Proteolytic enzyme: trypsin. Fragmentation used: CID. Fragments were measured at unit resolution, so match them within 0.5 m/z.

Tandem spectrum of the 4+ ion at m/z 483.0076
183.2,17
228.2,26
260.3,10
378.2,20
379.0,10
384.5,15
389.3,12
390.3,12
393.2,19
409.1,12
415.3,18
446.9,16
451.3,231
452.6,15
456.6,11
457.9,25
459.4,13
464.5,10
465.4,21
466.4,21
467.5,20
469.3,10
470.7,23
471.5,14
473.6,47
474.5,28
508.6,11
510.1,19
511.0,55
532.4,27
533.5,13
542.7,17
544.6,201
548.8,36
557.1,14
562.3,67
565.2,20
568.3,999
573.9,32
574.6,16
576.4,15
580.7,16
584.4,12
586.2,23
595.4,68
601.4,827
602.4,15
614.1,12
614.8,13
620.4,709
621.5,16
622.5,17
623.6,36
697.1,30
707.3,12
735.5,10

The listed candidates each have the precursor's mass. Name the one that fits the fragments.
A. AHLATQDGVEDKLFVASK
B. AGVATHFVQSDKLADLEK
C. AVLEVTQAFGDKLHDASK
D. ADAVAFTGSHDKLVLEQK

AGVATHFVQSDKLADLEK, listed as B.

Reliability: secure
Interpreted peaks: {"568.3": "y15^3+", "601.4": "y16^3+", "620.4": "y17^3+", "544.6": "y14^3+", "623.6": "y11^2+", "573.9": "y10^2+", "697.1": "y12^2+", "228.2": "b3", "466.4": "y8^2+"}